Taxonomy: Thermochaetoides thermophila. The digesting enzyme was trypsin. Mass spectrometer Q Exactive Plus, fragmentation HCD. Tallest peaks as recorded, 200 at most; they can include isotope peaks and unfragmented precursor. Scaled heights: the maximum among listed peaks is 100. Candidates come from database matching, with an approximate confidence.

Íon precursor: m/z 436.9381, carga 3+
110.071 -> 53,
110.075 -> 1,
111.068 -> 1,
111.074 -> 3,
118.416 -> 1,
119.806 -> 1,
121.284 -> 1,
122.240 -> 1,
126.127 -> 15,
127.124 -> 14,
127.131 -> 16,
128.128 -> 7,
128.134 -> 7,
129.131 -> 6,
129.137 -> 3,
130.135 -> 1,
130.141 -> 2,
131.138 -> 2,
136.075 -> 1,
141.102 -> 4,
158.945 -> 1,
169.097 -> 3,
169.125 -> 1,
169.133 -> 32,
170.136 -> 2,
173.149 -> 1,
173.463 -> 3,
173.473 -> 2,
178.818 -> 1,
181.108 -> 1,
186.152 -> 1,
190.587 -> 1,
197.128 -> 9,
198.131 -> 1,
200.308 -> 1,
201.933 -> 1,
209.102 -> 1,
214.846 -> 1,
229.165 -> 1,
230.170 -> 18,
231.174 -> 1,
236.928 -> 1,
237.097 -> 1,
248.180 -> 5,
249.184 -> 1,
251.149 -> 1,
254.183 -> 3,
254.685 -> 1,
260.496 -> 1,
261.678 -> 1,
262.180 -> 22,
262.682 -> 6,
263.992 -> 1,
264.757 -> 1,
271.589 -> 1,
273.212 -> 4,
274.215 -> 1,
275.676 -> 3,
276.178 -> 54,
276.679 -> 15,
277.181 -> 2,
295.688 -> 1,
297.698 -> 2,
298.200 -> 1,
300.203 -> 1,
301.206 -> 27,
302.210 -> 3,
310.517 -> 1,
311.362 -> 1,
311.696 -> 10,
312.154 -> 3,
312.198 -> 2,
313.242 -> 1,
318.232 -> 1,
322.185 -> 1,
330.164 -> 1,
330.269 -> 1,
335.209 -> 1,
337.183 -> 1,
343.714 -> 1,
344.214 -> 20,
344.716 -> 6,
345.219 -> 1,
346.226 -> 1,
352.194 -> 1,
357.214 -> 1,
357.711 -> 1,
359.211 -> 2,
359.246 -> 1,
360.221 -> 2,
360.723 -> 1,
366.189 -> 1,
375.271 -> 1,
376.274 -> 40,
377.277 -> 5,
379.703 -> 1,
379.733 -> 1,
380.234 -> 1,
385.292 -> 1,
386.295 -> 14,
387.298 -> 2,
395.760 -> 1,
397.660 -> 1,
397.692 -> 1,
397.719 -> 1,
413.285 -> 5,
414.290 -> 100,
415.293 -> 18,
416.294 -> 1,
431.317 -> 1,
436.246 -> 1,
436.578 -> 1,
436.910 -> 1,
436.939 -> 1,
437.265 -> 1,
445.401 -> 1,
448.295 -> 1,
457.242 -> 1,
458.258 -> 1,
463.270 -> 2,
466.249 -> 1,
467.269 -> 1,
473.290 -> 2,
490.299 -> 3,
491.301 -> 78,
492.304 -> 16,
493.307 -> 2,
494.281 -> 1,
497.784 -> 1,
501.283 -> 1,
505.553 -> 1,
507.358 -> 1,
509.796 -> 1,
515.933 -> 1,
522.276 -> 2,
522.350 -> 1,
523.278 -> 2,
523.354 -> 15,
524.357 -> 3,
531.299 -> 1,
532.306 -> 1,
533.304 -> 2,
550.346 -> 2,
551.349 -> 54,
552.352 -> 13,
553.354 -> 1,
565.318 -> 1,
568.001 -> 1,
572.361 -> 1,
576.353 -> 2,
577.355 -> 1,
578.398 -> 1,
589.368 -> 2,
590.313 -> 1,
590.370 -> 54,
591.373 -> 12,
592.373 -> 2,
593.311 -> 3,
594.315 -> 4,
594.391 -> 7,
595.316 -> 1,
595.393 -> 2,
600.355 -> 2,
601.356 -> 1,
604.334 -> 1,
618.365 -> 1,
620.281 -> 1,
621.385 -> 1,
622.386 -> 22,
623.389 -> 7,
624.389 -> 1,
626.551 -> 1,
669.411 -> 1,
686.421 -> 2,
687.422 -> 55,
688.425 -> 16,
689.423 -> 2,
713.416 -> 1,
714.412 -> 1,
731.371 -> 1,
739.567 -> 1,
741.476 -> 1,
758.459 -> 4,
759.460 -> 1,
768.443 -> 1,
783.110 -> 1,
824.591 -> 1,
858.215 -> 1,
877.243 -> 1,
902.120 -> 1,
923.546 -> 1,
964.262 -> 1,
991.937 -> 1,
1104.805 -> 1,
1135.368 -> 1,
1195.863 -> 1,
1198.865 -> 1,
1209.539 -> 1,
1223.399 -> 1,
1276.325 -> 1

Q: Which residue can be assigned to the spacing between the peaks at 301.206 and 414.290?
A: A difference of 113.084 is observed; it matches leucine or isoleucine (L/I), residue mass 113.084.

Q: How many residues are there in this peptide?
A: Residues: 8.

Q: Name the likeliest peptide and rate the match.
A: [TMT6plex]-AIHAPVDK[TMT6plex]
Est. probability: 0.99

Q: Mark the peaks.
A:
y1 376.27
y2 491.30
y3 590.37
y3++ 295.69
y4 687.42
y4++ 344.21
y5 758.46
y5++ 379.73
b1 301.21
b2 414.29
b3 551.35
b3++ 276.18
b4 622.39
b4++ 311.70
b5++ 360.22
b7++ 467.27
y1-NH3 359.25
y2-H2O 473.29
y3-H2O 572.36
y4-H2O 669.41
y4-H2O++ 335.21
a1 273.21
a2 386.30
a3 523.35
a4 594.39
precursor+++ 436.94
int(AP-CO) 141.10
int(AP) 169.10
int(PV-CO) 169.13
int(HA-CO) 181.11
int(PV) 197.13
int(HA) 209.10
int(IH) 251.15
int(PVD) 312.15
int(IHA) 322.19
Imm-H 110.07
whole tag 230.17
tag reporter 126.13
tag reporter 127.12
tag reporter 127.13
tag reporter 128.13
tag reporter 128.13
tag reporter 129.13
tag reporter 129.14
tag reporter 130.14
tag reporter 130.14
tag reporter 131.14
Imm-H iso1 111.07
int(PV-CO) iso1 170.14
int(PV) iso1 198.13
whole tag iso1 231.17
a1 iso1 274.22
b3++ iso1 276.68
b3++ iso2 277.18
b1 iso1 302.21
b4++ iso1 312.20
y4++ iso1 344.72
y4++ iso2 345.22
b5++ iso1 360.72
y1 iso1 377.28
y5++ iso1 380.23
a2 iso1 387.30
b2 iso1 415.29
b2 iso2 416.29
y2 iso1 492.30
y2 iso2 493.31
a3 iso1 524.36
b3 iso1 552.35
b3 iso2 553.35
y3 iso1 591.37
y3 iso2 592.37
a4 iso1 595.39
b4 iso1 623.39
b4 iso2 624.39
y4 iso1 688.43
y4 iso2 689.42
y5 iso1 759.46